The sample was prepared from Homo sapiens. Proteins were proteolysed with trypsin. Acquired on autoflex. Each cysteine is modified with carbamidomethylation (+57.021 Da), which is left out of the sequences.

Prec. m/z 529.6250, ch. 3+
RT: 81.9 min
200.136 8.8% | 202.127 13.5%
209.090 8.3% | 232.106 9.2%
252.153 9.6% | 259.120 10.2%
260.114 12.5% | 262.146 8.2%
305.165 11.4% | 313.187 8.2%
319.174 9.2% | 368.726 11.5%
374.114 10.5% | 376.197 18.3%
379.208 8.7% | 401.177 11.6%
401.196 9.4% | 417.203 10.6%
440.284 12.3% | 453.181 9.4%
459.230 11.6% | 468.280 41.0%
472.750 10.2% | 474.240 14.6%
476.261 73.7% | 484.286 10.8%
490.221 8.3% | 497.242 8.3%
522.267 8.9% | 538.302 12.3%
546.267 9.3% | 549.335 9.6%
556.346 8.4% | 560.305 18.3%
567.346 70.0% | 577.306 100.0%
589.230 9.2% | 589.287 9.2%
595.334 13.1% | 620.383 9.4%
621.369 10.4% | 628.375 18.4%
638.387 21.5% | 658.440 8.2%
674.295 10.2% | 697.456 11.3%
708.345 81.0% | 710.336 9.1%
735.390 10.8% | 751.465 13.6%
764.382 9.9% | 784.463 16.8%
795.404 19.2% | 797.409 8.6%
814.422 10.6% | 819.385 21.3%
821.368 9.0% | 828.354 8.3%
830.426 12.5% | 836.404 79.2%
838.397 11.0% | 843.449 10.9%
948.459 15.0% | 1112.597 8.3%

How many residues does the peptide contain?
15 amino acid residues.

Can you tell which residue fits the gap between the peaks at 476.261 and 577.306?
gap=101.045; residue=threonine (T); residue mass=101.048

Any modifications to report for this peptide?
No.

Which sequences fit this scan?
{"PSLVAVALQMTPGFR": "confident, 99%"}

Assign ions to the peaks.
y3 = 379.208 | y4 = 476.261 | y5 = 577.306 | y6 = 708.345 | y7 = 836.404 | y10^2+ = 560.305 | b5 = 468.280 | b6 = 567.346 | b7 = 638.387 | b8 = 751.465 | y2-NH3 = 305.165 | y4-NH3 = 459.230 | y7-NH3 = 819.385 | b6-H2O = 549.335 | b7-H2O = 620.383 | a5 = 440.284 | internal ALQ = 313.187 | internal LQMT = 474.240

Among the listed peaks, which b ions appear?
b5, b6, b7 and b8.